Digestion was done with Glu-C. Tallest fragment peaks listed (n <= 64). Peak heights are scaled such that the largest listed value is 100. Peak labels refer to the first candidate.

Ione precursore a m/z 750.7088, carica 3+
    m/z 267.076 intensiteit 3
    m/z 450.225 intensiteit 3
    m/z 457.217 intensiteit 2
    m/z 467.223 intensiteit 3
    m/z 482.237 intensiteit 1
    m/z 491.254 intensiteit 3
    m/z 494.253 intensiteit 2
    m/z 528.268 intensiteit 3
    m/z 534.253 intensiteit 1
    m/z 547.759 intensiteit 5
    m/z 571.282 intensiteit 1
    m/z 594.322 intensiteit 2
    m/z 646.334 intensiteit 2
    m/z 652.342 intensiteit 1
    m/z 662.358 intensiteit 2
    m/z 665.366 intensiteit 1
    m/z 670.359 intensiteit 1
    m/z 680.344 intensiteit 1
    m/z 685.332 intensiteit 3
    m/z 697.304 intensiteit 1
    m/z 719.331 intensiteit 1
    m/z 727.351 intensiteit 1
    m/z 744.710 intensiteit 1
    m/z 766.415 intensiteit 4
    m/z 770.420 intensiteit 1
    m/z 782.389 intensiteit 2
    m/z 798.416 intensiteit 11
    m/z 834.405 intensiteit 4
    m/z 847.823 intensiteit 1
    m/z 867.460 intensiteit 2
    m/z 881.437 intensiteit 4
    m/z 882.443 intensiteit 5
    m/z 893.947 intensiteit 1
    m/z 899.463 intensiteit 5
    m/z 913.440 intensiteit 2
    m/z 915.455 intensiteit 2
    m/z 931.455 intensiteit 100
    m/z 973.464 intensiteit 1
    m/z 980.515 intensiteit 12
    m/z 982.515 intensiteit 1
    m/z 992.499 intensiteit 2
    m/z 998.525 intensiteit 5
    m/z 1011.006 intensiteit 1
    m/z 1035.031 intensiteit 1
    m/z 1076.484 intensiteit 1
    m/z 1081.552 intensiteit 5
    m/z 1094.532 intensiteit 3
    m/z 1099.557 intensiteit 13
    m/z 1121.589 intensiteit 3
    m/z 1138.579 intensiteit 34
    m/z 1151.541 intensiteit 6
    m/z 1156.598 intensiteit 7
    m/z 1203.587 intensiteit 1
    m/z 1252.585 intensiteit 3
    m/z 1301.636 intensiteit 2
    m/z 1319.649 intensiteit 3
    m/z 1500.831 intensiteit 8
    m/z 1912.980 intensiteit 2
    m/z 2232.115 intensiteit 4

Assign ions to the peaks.
y5 at 534.253 | y6 at 662.358 | y8 at 834.405 | y9 at 931.455 | y10 at 1094.532 | y10++ at 547.759 | y11 at 1151.541 | y12 at 1252.585 | y19++ at 1011.006 | b5 at 571.282 | b6 at 685.332 | b7 at 798.416 | b8 at 899.463 | b9 at 998.525 | b10 at 1099.557 | b11 at 1156.598 | b12 at 1319.649 | b18 at 1912.980 | b19++ at 992.499 | y9-CH4SO at 867.460 | y9-H2O at 913.440 | y9-H2O++ at 457.217 | b8-H2O at 881.437 | b8-NH3 at 882.443 | b9-H2O at 980.515 | b10-H2O at 1081.552 | b11-H2O at 1138.579 | b12-H2O at 1301.636 | a7 at 770.420 | precursor-H2O+++ at 744.710 | int. PGDKPV at 594.322

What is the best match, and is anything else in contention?
TQVNQNITVTGYPGDKPVATM(ox)
ID confidence: 99%

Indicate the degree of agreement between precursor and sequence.
Against the calculated m/z of 750.7072, the error is +2.1 ppm.